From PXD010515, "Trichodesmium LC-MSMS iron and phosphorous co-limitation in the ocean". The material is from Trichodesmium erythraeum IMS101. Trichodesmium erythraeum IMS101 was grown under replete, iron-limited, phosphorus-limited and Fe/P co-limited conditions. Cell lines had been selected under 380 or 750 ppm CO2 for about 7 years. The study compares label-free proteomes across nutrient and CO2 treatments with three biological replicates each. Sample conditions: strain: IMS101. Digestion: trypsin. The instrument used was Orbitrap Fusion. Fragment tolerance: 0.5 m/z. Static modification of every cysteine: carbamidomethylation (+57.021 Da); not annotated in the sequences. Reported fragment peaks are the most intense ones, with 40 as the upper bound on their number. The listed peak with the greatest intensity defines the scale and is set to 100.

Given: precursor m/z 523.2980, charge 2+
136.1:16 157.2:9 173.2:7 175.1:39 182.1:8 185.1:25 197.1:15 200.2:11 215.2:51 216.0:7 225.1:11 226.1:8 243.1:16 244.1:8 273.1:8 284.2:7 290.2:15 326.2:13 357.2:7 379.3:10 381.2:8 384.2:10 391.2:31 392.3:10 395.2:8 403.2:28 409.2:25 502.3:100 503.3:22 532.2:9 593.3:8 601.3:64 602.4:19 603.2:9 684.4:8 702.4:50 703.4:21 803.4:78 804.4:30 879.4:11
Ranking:
1) ELTTVVIDR [99%]
Formula: C45H80N12O16
Calculated mass: 1044.5815 Da
Mass error: -0.1 ppm
Intensity explained: 69%
Backbone bonds with an ion: 7 of 8
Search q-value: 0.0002
Source protein: DUF3086 domain-containing protein (Tery_3051, Q10ZX5)
Position in protein: 67-75
Organism: Trichodesmium erythraeum
Neutral mass: 1044.581 Da
Assigned peaks: 157.2 y1-H2O; 175.1 y1; 215.2 a2; 225.1 b2-H2O; 243.1 b2; 273.1 y2-NH3; 290.2 y2; 326.2 b3-H2O; 403.2 y3; 502.3 y4; 503.3 y4 iso1; 601.3 y5; 602.4 y5 iso1; 684.4 y6-H2O; 702.4 y6; 703.4 y6 iso1; 803.4 y7; 804.4 y7 iso1